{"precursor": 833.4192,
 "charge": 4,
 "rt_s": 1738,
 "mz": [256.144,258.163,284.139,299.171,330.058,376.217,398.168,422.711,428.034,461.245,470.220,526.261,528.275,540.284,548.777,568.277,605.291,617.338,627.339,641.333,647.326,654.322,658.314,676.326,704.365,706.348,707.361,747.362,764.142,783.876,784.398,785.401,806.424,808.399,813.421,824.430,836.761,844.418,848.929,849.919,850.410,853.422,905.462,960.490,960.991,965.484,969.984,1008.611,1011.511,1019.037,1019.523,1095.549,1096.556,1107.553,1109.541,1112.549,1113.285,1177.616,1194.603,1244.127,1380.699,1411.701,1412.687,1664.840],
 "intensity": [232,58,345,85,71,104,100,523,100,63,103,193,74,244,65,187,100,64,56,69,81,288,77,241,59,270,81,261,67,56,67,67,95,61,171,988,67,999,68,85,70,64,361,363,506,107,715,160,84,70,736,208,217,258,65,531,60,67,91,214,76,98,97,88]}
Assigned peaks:
y8	844.42
b9	824.43
y18++	1019.52
y17++	969.98
y19++	1112.55
y8++	422.71
y17-H2O++	960.99
b17++	960.49
y16++	905.46
PW internal	284.14
y13++	706.35
y7	747.36
b11	1107.55
y6	676.33
PW-CO internal	256.14
b22++	1244.13
PPPFE internal	568.28
y3	376.22
PWW internal	470.22
PDGQ internal	398.17
y5	605.29
y13	1411.70
b9-H2O	806.42
b4	299.17
y26+++	1011.51
b12++	647.33
y6-H2O	658.31
ELER internal	528.28
y15++	848.93
y14++	784.40
b10++	461.25
Candidate sequences:
  GIGAKPDGQPWWVELERPPPFEPAANDTQK (prob. 99%)
PTMs: none; Monoisotopic mass: 3329.6469 Da; Share of listed intensity explained: 73%; Bond coverage: 15 of 29; Source protein: FAD:protein FMN transferase (CCNA_03158, A0A0H3CAW7); Species: Caulobacter vibrioides; Measured neutral mass: 3329.648 Da; Order taken from the database: G1-A4, K5-Q9, P18-E22, N26-D27, T28-K30

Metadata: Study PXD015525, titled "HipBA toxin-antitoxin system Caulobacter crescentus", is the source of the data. Sample: Caulobacter vibrioides NA1000. Sample details: strain: NA1000; material: cells; genotype: wild type; time: exponential phase; medium: PYE; extract: SCX fraction, IMAC phosphopeptide enrichment. enzyme=trypsin. Tandem mass spectra were obtained on Q Exactive by means of HCD fragmentation.